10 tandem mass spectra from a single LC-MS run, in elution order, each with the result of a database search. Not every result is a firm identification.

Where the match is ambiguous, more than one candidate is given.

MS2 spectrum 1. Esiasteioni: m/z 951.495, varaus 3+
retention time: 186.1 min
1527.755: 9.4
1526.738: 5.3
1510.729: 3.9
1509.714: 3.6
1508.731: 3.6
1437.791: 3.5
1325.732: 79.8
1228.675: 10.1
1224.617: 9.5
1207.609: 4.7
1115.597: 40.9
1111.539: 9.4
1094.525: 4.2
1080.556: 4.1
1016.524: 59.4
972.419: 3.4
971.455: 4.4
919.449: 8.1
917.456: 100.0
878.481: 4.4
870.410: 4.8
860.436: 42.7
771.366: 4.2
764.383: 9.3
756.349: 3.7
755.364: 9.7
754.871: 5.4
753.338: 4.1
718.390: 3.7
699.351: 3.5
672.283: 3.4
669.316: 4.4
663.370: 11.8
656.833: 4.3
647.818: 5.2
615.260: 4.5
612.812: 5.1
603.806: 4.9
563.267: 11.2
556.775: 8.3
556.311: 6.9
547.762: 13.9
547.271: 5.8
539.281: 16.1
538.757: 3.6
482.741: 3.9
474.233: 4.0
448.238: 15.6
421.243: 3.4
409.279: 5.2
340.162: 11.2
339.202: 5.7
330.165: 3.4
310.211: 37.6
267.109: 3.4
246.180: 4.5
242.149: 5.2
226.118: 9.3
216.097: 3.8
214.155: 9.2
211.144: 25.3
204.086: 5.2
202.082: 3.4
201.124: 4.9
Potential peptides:
  QIKDAPQNSEISSQPIVVGPTVDSDVK selected as M+1 - 0.99
Protein: Uncharacterized protein (TRIADDRAFT_63185, B3RM76) | Protein positions: 180-206 | Order not fixed by the main ion series: Q1-I2, K3-A5, P6-E10, S12-Q14, P20-V22, S24-D25, V26-K27
Peak identities:
mz,ion
201.124,int(IS)
202.082,int(NS)
211.144,int(PI)
214.155,a2
216.097,int(SQ)
226.118,int(PQ)
242.149,b2
246.180,y2
310.211,int(PIV)
330.165,int(SEI)
339.202,int(QPI)
340.162,int(PQN)
409.279,int(PIVV)
448.238,y4
482.741,b9-H2O^2+
539.281,b5-NH3
547.271,b10-H2O^2+
547.762,b10-NH3^2+
556.311,b5
563.267,y5
603.806,b11-H2O^2+
612.812,b11^2+
615.260,int(PTVDSD)
647.818,b12-NH3^2+
663.370,y13^2+
669.316,int(PQNSEI)
718.390,y14-H2O^2+
754.871,b14-H2O^2+
755.364,b14-NH3^2+
764.383,b7-NH3
860.436,y8
917.456,y9
1016.524,y10
1094.525,b10-NH3
1111.539,b10
1115.597,y11
1207.609,b11-NH3
1224.617,b11
1228.675,y12
1325.732,y13
1508.731,b14-H2O
1509.714,b14-NH3
1510.729,b14-NH3 iso1
1526.738,b14

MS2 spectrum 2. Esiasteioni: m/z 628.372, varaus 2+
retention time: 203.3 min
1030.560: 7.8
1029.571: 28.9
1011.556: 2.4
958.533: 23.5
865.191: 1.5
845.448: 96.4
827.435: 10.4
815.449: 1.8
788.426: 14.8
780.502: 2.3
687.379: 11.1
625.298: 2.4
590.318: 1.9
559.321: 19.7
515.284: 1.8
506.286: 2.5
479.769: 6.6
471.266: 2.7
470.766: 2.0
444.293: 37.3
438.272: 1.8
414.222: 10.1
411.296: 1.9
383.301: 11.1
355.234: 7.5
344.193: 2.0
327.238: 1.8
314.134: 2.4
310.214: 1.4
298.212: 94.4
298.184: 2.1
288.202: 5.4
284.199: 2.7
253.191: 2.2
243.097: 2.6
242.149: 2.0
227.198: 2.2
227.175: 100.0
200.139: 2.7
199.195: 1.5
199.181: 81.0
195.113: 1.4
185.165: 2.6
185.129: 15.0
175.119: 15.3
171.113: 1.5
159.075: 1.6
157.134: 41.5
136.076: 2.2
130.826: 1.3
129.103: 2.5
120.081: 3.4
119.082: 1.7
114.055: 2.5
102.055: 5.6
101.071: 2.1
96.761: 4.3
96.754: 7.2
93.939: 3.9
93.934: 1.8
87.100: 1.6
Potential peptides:
  LLAIGTQN(+0.98)GVIR - 0.99
Protein: Lethal giant larvae homologue 2 domain-containing protein (TRIADDRAFT_31093, B3S8G3) | Protein positions: 21-32 | Order not fixed by the main ion series: G9-V10
Peak identities:
mz,ion
101.071,imm. Q
157.134,int(LA-CO)
159.075,int(GT)
171.113,int(IG)
175.119,y1
185.129,int(LA)
199.181,a2
227.175,b2
242.149,int(AIG)
288.202,y2
298.212,b3
344.193,y6^2+
355.234,int(LAIG)
383.301,a4
411.296,b4
414.222,y8-H2O^2+
444.293,y4
470.766,y9-H2O^2+
479.769,y9^2+
506.286,y10-H2O^2+
515.284,y10^2+
559.321,y5
687.379,y6
788.426,y7
827.435,y8-H2O
845.448,y8
958.533,y9
1011.556,y10-H2O
1029.571,y10

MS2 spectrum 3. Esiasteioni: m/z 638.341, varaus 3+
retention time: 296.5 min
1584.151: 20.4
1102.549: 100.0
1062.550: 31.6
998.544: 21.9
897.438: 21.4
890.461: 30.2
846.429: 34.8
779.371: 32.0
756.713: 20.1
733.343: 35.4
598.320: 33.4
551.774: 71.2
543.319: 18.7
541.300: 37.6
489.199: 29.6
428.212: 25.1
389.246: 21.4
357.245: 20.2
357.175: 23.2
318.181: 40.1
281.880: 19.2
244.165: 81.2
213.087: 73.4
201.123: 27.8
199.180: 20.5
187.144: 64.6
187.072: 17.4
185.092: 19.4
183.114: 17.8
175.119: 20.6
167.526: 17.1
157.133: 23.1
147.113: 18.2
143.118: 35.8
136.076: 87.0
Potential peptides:
  IADAAVIGVPDFEAGELPK selected as M+1 - 0.90
Protein: Luciferin 4-monooxygenase (TRIADDRAFT_20283, B3RK46) | Protein positions: 456-474 | Order not fixed by the main ion series: I1-V6, I7-V9, P10-D11, F12-A14, G15-E16
Peak identities:
mz,ion
147.113,y1
157.133,a2
244.165,y2
357.175,int(DAAV)
357.245,y3
489.199,int(PDFE)
541.300,b6
543.319,y5
551.774,y10^2+
890.461,y8
1102.549,y10

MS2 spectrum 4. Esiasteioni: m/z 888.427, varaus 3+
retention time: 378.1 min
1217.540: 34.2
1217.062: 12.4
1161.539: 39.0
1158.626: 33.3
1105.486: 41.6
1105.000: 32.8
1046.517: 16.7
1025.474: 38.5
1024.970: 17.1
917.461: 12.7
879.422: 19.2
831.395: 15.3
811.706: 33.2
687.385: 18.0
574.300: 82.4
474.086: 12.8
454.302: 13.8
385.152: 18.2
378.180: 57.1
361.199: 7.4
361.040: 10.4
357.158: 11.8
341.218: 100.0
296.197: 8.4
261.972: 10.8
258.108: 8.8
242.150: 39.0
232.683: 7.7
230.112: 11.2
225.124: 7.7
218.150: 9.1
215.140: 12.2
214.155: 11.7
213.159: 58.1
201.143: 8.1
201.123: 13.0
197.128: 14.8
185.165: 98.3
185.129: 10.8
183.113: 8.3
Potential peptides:
  VLQLC(+57.02)C(+57.02)NLSYDHIETELPVC(+57.02)AK selected as M+1 - 0.98
Protein: N-alpha-acetyltransferase 15, NatA auxiliary subunit (TRIADDRAFT_25871, B3RYH3) | Protein positions: 769-790 | Order not fixed by the main ion series: V1-L2, C6-L8, S9-I13, E14-E16, P18-V19, A21-K22
Peak identities:
mz,ion
185.165,a2
197.128,int(PV)
201.123,y2-NH3
213.159,b2
214.155,int(LQ-CO)
218.150,y2
242.150,int(LQ)
341.218,b3
357.158,int(PVC(+57.02))
378.180,y3
454.302,b4
574.300,y5
687.385,y6
831.395,y14^2+
879.422,y15-NH3^2+
1024.970,y17^2+
1025.474,y17^2+ iso1
1046.517,y9
1161.539,y19^2+

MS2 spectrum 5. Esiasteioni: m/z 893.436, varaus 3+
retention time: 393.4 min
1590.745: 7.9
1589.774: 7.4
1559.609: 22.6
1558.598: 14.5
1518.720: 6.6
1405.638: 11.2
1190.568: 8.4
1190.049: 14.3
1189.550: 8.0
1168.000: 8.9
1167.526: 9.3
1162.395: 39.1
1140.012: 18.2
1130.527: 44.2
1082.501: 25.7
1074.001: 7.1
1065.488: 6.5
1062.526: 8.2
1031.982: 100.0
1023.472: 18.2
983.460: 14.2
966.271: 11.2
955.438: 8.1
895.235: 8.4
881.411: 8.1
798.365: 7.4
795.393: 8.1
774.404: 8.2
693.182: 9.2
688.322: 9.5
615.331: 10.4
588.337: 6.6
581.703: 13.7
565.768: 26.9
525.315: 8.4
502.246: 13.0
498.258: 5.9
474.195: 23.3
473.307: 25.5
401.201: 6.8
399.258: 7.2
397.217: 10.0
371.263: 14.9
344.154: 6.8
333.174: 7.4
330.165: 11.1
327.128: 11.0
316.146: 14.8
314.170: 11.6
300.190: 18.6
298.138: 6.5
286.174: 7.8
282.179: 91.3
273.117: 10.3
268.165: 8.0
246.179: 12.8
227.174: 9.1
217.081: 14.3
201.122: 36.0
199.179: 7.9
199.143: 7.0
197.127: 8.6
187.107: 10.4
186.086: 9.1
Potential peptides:
  LSVVDTPGFGDALNNDKC(+57.02)WDNIVK selected as M+1 - 0.99
Protein: Septin (TRIADDRAFT_50746, B3S5G8) | Protein positions: 98-121 | Order not fixed by the main ion series: L1-S2, G8-F9, G10-D11, N14-D16, K17-C18, N21-I22, V23-K24
Peak identities:
mz,ion
187.107,int(SV)
199.143,int(VV)
201.122,b2
217.081,int(DT)
246.179,y2
268.165,int(SVV-H2O)
282.179,b3-H2O
286.174,int(SVV)
298.138,int(VDT-H2O)
300.190,b3
314.170,int(VVD)
316.146,int(VDT)
371.263,a4
399.258,b4
401.201,int(SVVD)
473.307,y4
474.195,int(PGFGD)
588.337,y5
615.331,b6
774.404,y6
795.393,y13^2+
881.411,y15^2+
983.460,y17^2+
1023.472,y18-NH3^2+
1031.982,y18^2+
1062.526,y8
1074.001,y19-NH3^2+
1082.501,y19^2+
1140.012,y20^2+
1189.550,y21^2+
1190.049,y21^2+ iso1
1405.638,y11
1518.720,y12
1589.774,y13

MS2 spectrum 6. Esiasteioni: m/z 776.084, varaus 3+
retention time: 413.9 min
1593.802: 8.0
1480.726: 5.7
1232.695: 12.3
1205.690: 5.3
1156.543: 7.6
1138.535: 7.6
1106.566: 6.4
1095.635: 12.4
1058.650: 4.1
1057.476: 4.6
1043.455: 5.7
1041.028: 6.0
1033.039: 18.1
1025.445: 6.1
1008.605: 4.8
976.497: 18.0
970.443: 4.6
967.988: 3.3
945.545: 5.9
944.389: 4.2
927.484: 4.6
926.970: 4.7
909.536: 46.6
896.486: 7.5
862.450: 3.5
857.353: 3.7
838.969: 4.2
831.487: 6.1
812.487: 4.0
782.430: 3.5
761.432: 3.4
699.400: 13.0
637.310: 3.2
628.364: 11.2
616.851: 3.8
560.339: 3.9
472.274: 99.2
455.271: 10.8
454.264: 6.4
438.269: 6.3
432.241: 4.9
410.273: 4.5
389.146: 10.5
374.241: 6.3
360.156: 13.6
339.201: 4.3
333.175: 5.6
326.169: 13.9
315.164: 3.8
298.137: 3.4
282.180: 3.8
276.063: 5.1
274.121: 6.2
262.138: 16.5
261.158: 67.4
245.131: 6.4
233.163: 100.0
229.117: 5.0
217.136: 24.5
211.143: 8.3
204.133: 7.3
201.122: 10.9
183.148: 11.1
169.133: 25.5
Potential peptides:
  IFLC(+57.02)DLSMLHSVPLAGVPLDK selected as M+1 - 0.99
Protein: Lipoxygenase domain-containing protein (TRIADDRAFT_63720, B3RR87) | Protein positions: 279-299 | Order not fixed by the main ion series: S7-L9, G16-V17, P18-L19, D20-K21
Peak identities:
mz,ion
183.148,int(PL-CO)
201.122,int(LS)
211.143,int(PL)
217.136,int(ML-CO)
229.117,int(DL)
233.163,a2
245.131,int(ML)
261.158,b2
262.138,y2
274.121,int(LC(+57.02))
276.063,int(C(+57.02)D)
282.180,int(PLA)
326.169,int(PLD)
339.201,int(PLAG)
374.241,b3
389.146,int(LC(+57.02)D)
438.269,int(PLAGV)
454.264,y4-H2O
455.271,y9^2+
472.274,y4
616.851,y12^2+
628.364,y6
699.400,y7
782.430,y15^2+
812.487,y8
838.969,y16^2+
896.486,y17^2+
909.536,y9
927.484,b17^2+
967.988,y18-NH3^2+
976.497,y18^2+
1008.605,y10
1033.039,y19^2+
1095.635,y11
1106.566,y20^2+
1232.695,y12

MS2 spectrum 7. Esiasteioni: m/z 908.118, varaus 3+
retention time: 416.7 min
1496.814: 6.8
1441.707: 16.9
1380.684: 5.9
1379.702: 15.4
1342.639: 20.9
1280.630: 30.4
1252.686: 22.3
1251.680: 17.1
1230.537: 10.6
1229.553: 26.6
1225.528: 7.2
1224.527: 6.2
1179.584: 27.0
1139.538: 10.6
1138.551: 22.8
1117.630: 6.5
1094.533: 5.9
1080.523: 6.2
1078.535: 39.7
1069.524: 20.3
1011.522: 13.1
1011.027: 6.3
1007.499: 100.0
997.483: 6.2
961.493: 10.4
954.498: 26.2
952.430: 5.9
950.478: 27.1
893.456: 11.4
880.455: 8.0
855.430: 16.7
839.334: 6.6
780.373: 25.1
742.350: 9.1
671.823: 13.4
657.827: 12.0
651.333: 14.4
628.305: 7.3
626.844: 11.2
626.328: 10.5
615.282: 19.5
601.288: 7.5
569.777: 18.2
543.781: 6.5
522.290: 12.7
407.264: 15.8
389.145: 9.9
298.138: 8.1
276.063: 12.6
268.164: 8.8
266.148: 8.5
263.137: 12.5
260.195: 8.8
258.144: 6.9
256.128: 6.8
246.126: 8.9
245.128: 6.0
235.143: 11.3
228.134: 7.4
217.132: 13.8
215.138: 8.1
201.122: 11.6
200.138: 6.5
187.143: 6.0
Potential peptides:
  YVVEHNLVDC(+57.02)IVTTAGGIEEDFIK selected as M+1 - 0.99
Protein: deoxyhypusine synthase (TRIADDRAFT_20912, B3RNI1) | Protein positions: 115-138 | Order not fixed by the main ion series: Y1-V2, V3-H5, I23-K24
Peak identities:
mz,ion
200.138,int(NL-CO)
201.122,int(VT)
228.134,int(NL)
235.143,a2
245.128,b2-H2O
260.195,y2
263.137,b2
276.063,int(DC(+57.02))
389.145,int(DC(+57.02)I)
407.264,y3
522.290,y4
615.282,b10^2+
628.305,b5
651.333,y5
671.823,b11^2+
742.350,b6
780.373,y6
855.430,b7
893.456,y7
950.478,y8
954.498,b8
1007.499,y9
1069.524,b9
1078.535,y10
1179.584,y11
1229.553,b10
1280.630,y12
1342.639,b11
1379.702,y13
1441.707,b12

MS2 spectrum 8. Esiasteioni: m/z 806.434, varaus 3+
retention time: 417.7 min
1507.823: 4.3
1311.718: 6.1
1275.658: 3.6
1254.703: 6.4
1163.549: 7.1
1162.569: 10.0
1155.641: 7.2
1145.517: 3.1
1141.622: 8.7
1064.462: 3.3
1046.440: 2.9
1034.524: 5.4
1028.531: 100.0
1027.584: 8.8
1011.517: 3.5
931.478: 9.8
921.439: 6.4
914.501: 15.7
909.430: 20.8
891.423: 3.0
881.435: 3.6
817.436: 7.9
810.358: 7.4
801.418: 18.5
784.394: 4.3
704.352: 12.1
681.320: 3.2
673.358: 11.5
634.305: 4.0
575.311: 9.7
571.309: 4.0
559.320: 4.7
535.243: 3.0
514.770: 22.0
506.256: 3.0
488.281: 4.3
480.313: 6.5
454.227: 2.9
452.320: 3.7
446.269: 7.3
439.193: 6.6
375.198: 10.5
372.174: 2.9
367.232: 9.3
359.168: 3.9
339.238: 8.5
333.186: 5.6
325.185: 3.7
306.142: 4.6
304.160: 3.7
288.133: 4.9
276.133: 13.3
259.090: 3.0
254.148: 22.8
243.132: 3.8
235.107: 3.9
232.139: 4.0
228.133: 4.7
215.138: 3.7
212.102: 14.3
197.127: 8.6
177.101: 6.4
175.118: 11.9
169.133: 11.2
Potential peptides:
  FQYLEEVPVGLLPNLEELTGR selected as M+1 - 0.99
Protein: FAD/NAD(P)-binding domain-containing protein (TRIADDRAFT_31061, B3S8E7) | Protein positions: 449-469 | Order not fixed by the main ion series: F1-Q2, L4-E5, P8-V9
Peak identities:
mz,ion
169.133,int(VP-CO)
175.118,y1
197.127,int(VP)
212.102,int(PN)
215.138,int(LT)
228.133,int(NL)
232.139,y2
243.132,int(LE)
254.148,int(PVG)
259.090,int(EE)
276.133,b2
325.185,int(LPN)
333.186,y3
367.232,int(PVGL)
372.174,int(LEE)
439.193,b3
446.269,y4
454.227,int(PNLE)
480.313,int(PVGLL)
506.256,y9-NH3^2+
514.770,y9^2+
571.309,y10^2+
575.311,y5
681.320,b5
704.352,y6
810.358,b6
817.436,y7
881.435,a7
891.423,b7-H2O
909.430,b7
931.478,y8
1028.531,y9
1141.622,y10
1162.569,b10
1254.703,y11
1275.658,b11
1311.718,y12

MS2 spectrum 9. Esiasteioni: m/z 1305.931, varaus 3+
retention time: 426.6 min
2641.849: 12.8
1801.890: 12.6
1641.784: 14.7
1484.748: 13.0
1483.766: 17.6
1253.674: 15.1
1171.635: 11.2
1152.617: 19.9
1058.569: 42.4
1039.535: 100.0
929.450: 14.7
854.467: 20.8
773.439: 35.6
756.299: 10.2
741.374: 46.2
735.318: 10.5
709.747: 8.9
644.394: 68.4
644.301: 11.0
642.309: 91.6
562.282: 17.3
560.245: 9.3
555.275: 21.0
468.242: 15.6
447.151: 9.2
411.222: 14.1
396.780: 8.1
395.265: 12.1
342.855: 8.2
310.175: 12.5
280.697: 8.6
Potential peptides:
  IAVYDIDN(+0.98)STSTLDDDDFLGEMETTLGQIVSSGTYK selected as M+1 - 0.75
  IAVYDIDNSTSTLDDDDFLGEMETTLGQIVSSGTYK selected as M+2 - 0.15
The extra dalton could be deamidation or an isotope peak.
Protein: C2 domain-containing protein (TRIADDRAFT_29988, B3S6Q5) | Protein positions: 80-115
Peak identities (first sequence):
mz,ion
310.175,y2
411.222,y3
447.151,int(GEME)
468.242,y4
555.275,y5
562.282,b5
642.309,y6
741.374,y7
854.467,y8
1039.535,y10
1152.617,y11
1253.674,y12
1483.766,y14

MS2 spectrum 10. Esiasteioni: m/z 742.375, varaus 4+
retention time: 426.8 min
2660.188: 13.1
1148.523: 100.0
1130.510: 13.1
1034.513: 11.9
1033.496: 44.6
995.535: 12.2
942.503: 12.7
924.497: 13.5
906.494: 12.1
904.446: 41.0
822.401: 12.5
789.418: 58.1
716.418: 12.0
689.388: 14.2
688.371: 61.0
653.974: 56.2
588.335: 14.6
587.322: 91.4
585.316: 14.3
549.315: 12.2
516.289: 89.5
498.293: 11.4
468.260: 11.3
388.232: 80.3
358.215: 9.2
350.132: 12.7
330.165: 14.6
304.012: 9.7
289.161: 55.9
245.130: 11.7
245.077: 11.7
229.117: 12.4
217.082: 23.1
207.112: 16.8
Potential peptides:
  SLSTTLLMLVESEISNVDEDTTAQVNR selected as M+1 - 0.90
Protein: HEAT repeat-containing protein 1 (TRIADDRAFT_58870, B3S3W5) | Protein positions: 1310-1336 | Order not fixed by the main ion series: S1-L7, M8-V17, N26-R27
Peak identities:
mz,ion
217.082,int(ES)
229.117,int(VE)
245.077,int(DE)
245.130,int(LM)
289.161,y2
330.165,int(SEI)
358.215,int(LLM)
388.232,y3
516.289,y4
585.316,b6-H2O
587.322,y5
688.371,y6
716.418,b7
789.418,y7
904.446,y8
1033.496,y9
1130.510,y10-H2O
1148.523,y10

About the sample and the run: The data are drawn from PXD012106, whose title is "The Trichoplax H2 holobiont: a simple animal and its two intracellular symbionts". Sample origin: Trichoplax sp. H2. The digest was prepared with trypsin. Tandem mass spectra were obtained on Q Exactive by means of HCD fragmentation.